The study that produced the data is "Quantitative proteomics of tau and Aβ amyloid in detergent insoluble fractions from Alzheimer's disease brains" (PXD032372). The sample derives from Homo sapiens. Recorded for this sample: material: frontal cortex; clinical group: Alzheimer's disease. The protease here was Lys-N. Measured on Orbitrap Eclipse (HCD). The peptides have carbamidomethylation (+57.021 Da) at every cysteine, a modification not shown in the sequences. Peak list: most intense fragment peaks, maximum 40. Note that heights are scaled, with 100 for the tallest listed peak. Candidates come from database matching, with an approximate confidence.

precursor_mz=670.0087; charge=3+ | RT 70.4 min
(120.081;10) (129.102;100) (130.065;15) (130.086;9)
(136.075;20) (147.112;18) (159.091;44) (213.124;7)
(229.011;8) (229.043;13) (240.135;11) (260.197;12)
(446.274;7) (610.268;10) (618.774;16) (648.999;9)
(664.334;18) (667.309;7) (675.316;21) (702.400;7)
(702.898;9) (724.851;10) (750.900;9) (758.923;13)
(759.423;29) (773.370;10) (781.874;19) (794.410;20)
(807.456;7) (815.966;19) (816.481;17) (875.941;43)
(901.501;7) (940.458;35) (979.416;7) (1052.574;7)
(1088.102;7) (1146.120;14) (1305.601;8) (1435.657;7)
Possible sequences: {"KEYTAGREADDIVNWLK": 0.99}
Chemical formula: C89H138N24O29 | Monoisotopic mass: 2007.0062 Da | Precursor error: -0.9 ppm | Intensity explained: 64% | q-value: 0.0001 | Organism: Homo sapiens | Order taken from the database: T4-D11
Peak identities: y1-H2O (129.102), y1-NH3 (130.086), Imm-Y (136.075), y1 (147.112), Imm-W (159.091), b2-H2O (240.135), y2 (260.197), y3 (446.274), b11-NH3²⁺ (610.268), b11²⁺ (618.774), precursor-NH3³⁺ (664.334), b12²⁺ (675.316), b13²⁺ (724.851), b14-NH3²⁺ (773.370), b14²⁺ (781.874), y14²⁺ (794.410), y15²⁺ (875.941), y16²⁺ (940.458)